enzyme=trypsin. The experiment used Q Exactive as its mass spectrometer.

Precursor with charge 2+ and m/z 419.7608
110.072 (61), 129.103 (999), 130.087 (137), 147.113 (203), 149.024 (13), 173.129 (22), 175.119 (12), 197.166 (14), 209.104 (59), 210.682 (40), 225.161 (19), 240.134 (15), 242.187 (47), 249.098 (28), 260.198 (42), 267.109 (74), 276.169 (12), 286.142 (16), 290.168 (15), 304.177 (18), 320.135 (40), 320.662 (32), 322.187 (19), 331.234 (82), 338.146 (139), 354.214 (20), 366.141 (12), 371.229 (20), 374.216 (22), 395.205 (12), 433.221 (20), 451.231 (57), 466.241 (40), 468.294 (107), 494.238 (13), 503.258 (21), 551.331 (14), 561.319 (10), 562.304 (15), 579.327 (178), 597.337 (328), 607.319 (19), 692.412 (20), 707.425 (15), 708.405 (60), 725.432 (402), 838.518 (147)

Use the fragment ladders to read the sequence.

Since the precursor at m/z 419.7608 has charge 2+, its neutral mass is 837.507 Da.

With water plus a proton (19.018) as the starting point, the y ladder from the C-terminus reads:
y1 147.113: +128.095 = K
y2 260.198: +113.085 = L/I
y3 331.234: +71.036 = A
y4 468.294: +137.060 = H
y5 597.337: +129.043 = E
y6 725.432: +128.095 = K
Step from the final y ion to the whole peptide (MH+): 113.08 = L/I

The b ions, taken from the N-terminus, build up from a proton (1.007):
b2 242.187: +241.180 = tentatively K + L/I, order unknown
b3 371.229: +129.042 = E
b5 579.327: +208.098 = tentatively A + H, order unknown
b6 692.412: +113.085 = L/I
(MH+ - H2O) less the final b ion: 128.09 = K

The matched sequence, IKEHALK, has a theoretical mass of 837.507 Da. Note that the steps do not separate L from I.

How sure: very strong
Annotation: y(1) = 147.113 | y(2) = 260.198 | y(3) = 331.234 | y(4) = 468.294 | y(5) = 597.337 | y(6) = 725.432 | b(2) = 242.187 | b(3) = 371.229 | b(5) = 579.327 | b(5) 2+ = 290.168 | b(6) = 692.412 | y(1)-H2O = 129.103 | y(1)-NH3 = 130.087 | y(6)-H2O = 707.425 | y(6)-NH3 = 708.405 | y(6)-H2O 2+ = 354.214 | b(2)-NH3 = 225.161 | b(5)-H2O = 561.319 | b(5)-NH3 = 562.304 | a(5) = 551.331 | p = 838.518 | internal HA = 209.104 | internal EH-H2O = 249.098 | internal EH = 267.109 | internal EHA-H2O = 320.135 | internal HAL = 322.187 | internal EHA = 338.146 | internal KEH = 395.205 | internal EHAL = 451.231 | internal KEHA = 466.241 | H immonium = 110.072